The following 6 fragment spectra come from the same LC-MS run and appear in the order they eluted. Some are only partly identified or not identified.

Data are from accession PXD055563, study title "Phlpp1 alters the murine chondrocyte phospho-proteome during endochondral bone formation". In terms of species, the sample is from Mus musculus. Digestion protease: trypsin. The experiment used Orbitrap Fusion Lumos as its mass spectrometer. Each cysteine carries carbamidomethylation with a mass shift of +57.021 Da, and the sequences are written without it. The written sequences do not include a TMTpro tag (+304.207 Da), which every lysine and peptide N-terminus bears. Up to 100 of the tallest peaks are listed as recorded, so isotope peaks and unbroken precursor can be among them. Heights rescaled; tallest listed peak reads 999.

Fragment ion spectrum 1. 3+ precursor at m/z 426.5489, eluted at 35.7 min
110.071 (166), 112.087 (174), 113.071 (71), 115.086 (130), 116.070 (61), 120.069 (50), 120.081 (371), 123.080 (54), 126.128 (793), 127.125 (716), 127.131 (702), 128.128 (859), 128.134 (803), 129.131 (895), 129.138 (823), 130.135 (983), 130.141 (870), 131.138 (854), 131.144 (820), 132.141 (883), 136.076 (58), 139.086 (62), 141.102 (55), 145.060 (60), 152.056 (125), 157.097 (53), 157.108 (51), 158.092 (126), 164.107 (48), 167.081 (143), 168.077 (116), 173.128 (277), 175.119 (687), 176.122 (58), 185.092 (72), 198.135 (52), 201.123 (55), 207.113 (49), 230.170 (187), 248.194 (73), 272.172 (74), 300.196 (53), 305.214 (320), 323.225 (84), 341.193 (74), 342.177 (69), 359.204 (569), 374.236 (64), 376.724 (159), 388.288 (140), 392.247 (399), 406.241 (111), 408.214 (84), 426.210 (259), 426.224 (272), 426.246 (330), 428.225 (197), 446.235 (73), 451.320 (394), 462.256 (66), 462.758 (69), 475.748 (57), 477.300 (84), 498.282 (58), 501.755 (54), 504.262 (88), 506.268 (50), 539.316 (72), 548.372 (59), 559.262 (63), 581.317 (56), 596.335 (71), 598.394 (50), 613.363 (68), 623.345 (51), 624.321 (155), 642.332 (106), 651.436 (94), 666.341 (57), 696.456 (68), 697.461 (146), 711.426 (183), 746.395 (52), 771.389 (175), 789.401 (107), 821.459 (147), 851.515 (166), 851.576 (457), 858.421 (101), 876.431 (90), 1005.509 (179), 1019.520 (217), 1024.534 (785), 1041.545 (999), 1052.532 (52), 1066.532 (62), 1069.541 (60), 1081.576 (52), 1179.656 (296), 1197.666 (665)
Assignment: SFGRS(ph)PSR, very high
Intensity explained: 57%
Order not fixed by the main ion series: P6-S7
Peak labels:
112.087 → imm(R-NH3)
120.081 → imm(F)
126.128 → reporter
127.125 → reporter
127.131 → reporter
128.128 → reporter
128.134 → reporter
129.131 → reporter
129.138 → reporter
130.135 → reporter
130.141 → reporter
131.138 → reporter
131.144 → reporter
132.141 → reporter
157.108 → y1-H2O
158.092 → y1-NH3
175.119 → y1
176.122 → y1 13C
305.214 → tag ion
341.193 → y3-H2O
342.177 → y3-NH3
359.204 → y3
376.724 → b4 2+
392.247 → b1
428.225 → y4-H3PO4
539.316 → b2
596.335 → b3
821.459 → b5-H3PO4

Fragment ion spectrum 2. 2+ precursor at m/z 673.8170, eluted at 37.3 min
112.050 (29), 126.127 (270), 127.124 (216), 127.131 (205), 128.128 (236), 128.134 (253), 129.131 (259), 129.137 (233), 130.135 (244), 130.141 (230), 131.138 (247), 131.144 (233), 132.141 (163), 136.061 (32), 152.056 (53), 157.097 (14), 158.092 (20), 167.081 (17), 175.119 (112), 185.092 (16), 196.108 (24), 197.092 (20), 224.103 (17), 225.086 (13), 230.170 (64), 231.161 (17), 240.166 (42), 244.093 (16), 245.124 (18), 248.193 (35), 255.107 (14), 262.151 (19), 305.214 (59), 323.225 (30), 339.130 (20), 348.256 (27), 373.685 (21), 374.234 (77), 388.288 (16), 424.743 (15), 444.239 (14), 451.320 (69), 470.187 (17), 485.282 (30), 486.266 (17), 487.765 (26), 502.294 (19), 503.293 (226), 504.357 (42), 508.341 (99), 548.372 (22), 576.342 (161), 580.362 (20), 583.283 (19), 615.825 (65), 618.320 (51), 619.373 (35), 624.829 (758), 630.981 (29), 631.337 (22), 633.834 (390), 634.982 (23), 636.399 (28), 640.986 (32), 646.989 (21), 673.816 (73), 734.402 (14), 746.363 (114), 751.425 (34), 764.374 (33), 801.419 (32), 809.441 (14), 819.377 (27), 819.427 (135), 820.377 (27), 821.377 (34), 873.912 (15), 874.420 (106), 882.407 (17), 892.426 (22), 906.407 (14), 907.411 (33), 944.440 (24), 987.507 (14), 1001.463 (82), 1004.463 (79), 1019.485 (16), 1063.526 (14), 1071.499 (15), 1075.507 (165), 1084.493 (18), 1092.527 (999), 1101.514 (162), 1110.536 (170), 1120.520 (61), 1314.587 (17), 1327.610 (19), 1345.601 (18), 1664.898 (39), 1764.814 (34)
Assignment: S(ph)QEDQLSR, very high
Intensity explained: 52%
Order not fixed by the main ion series: S1-E3, Q5-L6
Peak labels:
126.127 → reporter
127.124 → reporter
127.131 → reporter
128.128 → reporter
128.134 → reporter
129.131 → reporter
129.137 → reporter
130.135 → reporter
130.141 → reporter
131.138 → reporter
131.144 → reporter
132.141 → reporter
158.092 → y1-NH3
175.119 → y1
245.124 → y2-NH3
262.151 → y2
305.214 → tag ion
485.282 → y4-H2O
486.266 → y4-NH3
502.294 → b2-H3PO4
503.293 → y4
618.320 → y5
624.829 → precursor-H3PO4 2+
631.337 → b3-H3PO4
673.816 → precursor 2+
746.363 → b4-H3PO4
874.420 → b5-H3PO4
987.507 → b6-H3PO4

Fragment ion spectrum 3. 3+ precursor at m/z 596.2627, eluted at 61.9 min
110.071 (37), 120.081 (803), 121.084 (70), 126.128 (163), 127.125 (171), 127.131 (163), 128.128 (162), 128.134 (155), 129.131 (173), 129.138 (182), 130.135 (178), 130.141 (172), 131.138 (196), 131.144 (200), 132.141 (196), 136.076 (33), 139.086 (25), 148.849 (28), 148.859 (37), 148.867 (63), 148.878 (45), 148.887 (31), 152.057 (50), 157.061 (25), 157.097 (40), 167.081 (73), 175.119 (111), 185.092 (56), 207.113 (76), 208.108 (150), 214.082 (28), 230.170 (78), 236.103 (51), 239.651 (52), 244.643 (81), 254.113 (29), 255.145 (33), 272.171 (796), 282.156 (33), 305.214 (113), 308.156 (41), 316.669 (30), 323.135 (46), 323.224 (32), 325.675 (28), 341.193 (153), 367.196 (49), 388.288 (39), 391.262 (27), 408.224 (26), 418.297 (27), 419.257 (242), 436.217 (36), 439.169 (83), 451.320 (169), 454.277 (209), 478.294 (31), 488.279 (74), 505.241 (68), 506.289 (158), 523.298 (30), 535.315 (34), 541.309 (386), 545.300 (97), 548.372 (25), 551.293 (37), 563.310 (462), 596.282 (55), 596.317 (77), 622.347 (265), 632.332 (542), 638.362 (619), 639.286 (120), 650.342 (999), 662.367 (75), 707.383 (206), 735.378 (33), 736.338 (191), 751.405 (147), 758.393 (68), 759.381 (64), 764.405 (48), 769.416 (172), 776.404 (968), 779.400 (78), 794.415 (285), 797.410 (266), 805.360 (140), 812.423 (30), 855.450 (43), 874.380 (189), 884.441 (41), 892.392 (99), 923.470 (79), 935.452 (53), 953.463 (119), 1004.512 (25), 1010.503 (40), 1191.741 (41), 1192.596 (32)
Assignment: NSGSFSS(ph)PSIS(ph)PR, very high
Intensity explained: 70%
Order not fixed by the main ion series: S9-I10
Peak labels:
120.081 → imm(F)
121.084 → imm(F) 13C
126.128 → reporter
127.125 → reporter
127.131 → reporter
128.128 → reporter
128.134 → reporter
129.131 → reporter
129.138 → reporter
130.135 → reporter
130.141 → reporter
131.138 → reporter
131.144 → reporter
132.141 → reporter
157.097 → internal-PS-CO
167.081 → internal-PS-H2O
175.119 → y1
185.092 → internal-PS
255.145 → y2-NH3
272.171 → y2
305.214 → tag ion
341.193 → y3-H3PO4
391.262 → a1
419.257 → b1
439.169 → y3
454.277 → y4-H3PO4
478.294 → a2
488.279 → b2-H2O
506.289 → b2
535.315 → a3
541.309 → y5-H3PO4
545.300 → b3-H2O
563.310 → b3
622.347 → a4
632.332 → b4-H2O
638.362 → y6-H3PO4
639.286 → y5
650.342 → b4
736.338 → y6
769.416 → a5
779.400 → b5-H2O
797.410 → b5
805.360 → y7-H3PO4
884.441 → b6
892.392 → y8-H3PO4
953.463 → b7-H3PO4

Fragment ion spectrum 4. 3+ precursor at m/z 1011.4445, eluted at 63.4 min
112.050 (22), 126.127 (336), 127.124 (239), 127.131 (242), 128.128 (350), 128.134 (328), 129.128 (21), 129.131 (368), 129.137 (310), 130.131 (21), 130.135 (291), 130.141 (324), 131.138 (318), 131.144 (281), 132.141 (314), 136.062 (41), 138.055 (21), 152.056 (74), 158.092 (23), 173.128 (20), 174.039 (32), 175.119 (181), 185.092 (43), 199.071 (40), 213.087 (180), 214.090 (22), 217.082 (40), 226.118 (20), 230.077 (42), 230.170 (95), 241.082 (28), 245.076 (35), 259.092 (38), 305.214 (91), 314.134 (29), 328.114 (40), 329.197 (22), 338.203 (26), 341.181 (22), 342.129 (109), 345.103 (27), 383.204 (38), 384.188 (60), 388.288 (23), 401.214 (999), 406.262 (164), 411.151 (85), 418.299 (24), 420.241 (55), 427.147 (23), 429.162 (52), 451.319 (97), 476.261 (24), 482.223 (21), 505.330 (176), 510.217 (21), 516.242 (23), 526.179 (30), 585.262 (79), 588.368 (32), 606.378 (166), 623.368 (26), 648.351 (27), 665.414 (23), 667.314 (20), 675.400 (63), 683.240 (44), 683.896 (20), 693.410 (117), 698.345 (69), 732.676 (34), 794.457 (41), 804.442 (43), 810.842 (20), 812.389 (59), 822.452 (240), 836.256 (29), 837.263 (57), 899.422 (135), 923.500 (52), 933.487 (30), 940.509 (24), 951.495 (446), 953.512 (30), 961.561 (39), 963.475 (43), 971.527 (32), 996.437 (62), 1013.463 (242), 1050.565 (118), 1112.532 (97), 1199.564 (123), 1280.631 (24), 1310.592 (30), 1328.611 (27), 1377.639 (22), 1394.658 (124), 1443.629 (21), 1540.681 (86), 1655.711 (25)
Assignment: TVTSEEVNDDPDESVNSNIS(ph)DPER, very high
Intensity explained: 87%
Order not fixed by the main ion series: N8-D10, P11-I19, P22-E23
Peak labels:
126.127 → reporter
127.124 → reporter
127.131 → reporter
128.128 → reporter
128.134 → reporter
129.128 → reporter
129.131 → reporter
129.137 → reporter
130.131 → reporter
130.135 → reporter
130.141 → reporter
131.138 → reporter
131.144 → reporter
132.141 → reporter
158.092 → y1-NH3
175.119 → y1
185.092 → internal-DP-CO
199.071 → internal-SE-H2O
213.087 → internal-DP
214.090 → internal-DP 13C
217.082 → internal-SE
230.077 → internal-ND
241.082 → internal-EE-H2O
245.076 → internal-DE
259.092 → internal-EE
305.214 → tag ion
328.114 → internal-DDP
342.129 → internal-PDE
345.103 → internal-NDD
383.204 → y3-H2O
384.188 → y3-NH3
401.214 → y3
406.262 → b1
429.162 → internal-PDES
505.330 → b2
516.242 → y4
585.262 → y5-H3PO4
588.368 → b3-H2O
606.378 → b3
665.414 → a4
675.400 → b4-H2O
683.240 → y5
693.410 → b4
698.345 → y6-H3PO4
794.457 → a5
804.442 → b5-H2O
812.389 → y7-H3PO4
822.452 → b5
899.422 → y8-H3PO4
923.500 → a6
933.487 → b6-H2O
951.495 → b6
1013.463 → y9-H3PO4
1050.565 → b7
1112.532 → y10-H3PO4
1199.564 → y11-H3PO4
1328.611 → y12-H3PO4
1377.639 → b10-NH3
1394.658 → b10
1443.629 → y13-H3PO4
1540.681 → y14-H3PO4
1655.711 → y15-H3PO4

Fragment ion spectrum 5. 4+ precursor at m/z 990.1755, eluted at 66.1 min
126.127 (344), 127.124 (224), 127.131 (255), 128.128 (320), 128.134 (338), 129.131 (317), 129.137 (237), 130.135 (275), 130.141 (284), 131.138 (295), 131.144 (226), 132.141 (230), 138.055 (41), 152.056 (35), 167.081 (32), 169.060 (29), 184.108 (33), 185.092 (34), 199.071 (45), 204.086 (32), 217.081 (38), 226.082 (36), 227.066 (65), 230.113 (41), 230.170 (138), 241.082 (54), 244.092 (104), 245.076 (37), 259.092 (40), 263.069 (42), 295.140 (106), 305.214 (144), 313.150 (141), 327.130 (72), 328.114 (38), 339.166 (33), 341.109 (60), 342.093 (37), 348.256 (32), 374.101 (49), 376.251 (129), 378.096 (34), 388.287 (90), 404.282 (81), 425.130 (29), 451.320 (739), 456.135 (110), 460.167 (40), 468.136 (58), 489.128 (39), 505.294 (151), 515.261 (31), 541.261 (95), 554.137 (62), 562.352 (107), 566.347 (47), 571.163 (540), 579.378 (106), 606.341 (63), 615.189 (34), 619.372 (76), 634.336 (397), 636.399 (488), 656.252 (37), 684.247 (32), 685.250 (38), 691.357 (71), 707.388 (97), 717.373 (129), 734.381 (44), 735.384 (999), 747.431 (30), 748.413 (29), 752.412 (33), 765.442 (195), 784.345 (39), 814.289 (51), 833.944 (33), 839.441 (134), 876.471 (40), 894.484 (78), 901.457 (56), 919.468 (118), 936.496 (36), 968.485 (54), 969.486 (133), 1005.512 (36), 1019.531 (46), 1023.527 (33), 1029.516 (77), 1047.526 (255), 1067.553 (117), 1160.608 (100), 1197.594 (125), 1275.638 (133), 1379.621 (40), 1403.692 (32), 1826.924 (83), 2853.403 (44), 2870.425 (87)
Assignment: AEETPSQLDQDTQVQDM(ox)DEGS(ph)DDEEEGQK, high; else AEETPSQLDQDT(ph)QVQDM(ox)DEGSDDEEEGQK, very low
Positional isomers that this scan does not fully resolve.
Intensity explained: 76%
Order not fixed by the main ion series: P5-S6, D11-D23
Peak labels, assuming the first:
126.127 → reporter
127.124 → reporter
127.131 → reporter
128.128 → reporter
128.134 → reporter
129.131 → reporter
129.137 → reporter
130.135 → reporter
130.141 → reporter
131.138 → reporter
131.144 → reporter
132.141 → reporter
167.081 → internal-PS-H2O
185.092 → internal-PS
199.071 → internal-DT-H2O
217.081 → internal-DT
227.066 → internal-DE-H2O
230.113 → internal-TQ
241.082 → internal-EE-H2O
244.092 → internal-DQ
245.076 → internal-DE
259.092 → internal-EE
263.069 → internal-DM(ox)
295.140 → internal-PSQ-H2O
305.214 → tag ion
313.150 → internal-PSQ
348.256 → a1
376.251 → b1
378.096 → internal-DM(ox)D
451.320 → y1
460.167 → internal-DQDT
505.294 → b2
541.261 → internal-PSQLD
562.352 → y2-NH3
579.378 → y2
606.341 → a3
619.372 → y3-NH3
634.336 → b3
636.399 → y3
707.388 → a4
717.373 → b4-H2O
735.384 → b4
747.431 → y4-H2O
748.413 → y4-NH3
765.442 → y4
876.471 → y5-H2O
894.484 → y5
901.457 → b6-H2O
919.468 → b6
1005.512 → y6-H2O
1019.531 → a7
1023.527 → y6
1029.516 → b7-H2O
1047.526 → b7
1160.608 → b8
1275.638 → b9
1379.621 → y10-H3PO4
1403.692 → b10

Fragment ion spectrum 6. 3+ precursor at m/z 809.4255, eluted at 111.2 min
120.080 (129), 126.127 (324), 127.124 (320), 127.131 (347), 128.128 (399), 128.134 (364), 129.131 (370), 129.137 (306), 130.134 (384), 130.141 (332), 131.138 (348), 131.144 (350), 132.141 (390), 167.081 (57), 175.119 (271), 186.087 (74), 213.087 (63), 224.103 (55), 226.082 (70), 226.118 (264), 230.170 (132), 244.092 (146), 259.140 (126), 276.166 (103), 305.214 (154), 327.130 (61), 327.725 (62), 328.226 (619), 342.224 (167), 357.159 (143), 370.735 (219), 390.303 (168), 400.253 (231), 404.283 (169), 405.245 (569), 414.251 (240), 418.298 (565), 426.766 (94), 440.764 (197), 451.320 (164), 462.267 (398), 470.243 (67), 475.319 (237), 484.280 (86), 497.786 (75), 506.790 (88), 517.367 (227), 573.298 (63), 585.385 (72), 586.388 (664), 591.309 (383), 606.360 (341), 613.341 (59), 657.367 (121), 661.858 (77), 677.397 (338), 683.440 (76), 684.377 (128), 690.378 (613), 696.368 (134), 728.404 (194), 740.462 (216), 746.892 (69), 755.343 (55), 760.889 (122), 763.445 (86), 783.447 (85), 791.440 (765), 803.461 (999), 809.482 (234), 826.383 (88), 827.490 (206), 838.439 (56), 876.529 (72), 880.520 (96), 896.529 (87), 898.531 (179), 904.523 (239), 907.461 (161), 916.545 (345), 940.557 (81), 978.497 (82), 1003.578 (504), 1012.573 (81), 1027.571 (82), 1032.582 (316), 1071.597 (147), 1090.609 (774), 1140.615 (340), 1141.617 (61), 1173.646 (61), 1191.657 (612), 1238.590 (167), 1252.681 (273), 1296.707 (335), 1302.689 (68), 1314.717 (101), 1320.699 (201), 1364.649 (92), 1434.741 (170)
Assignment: VAMANIQPQMLVAGATS(ph)IAR, low; else VAMANIQPQMLVAGAT(ph)SIAR, very low
Positional isomers that this scan does not fully resolve.
Peak labels, assuming the first:
126.127 → reporter
127.124 → reporter
127.131 → reporter
128.128 → reporter
128.134 → reporter
129.131 → reporter
129.137 → reporter
130.134 → reporter
130.141 → reporter
131.138 → reporter
131.144 → reporter
132.141 → reporter
175.119 → y1
305.214 → tag ion
404.283 → b1
475.319 → b2
606.360 → b3
657.367 → y7-H3PO4
677.397 → b4
728.404 → y8-H3PO4
755.343 → y7
763.445 → a5
791.440 → b5
826.383 → y8
876.529 → a6
904.523 → b6
940.557 → y10-H3PO4
1032.582 → b7
1071.597 → y11-H3PO4
1296.707 → y13-H3PO4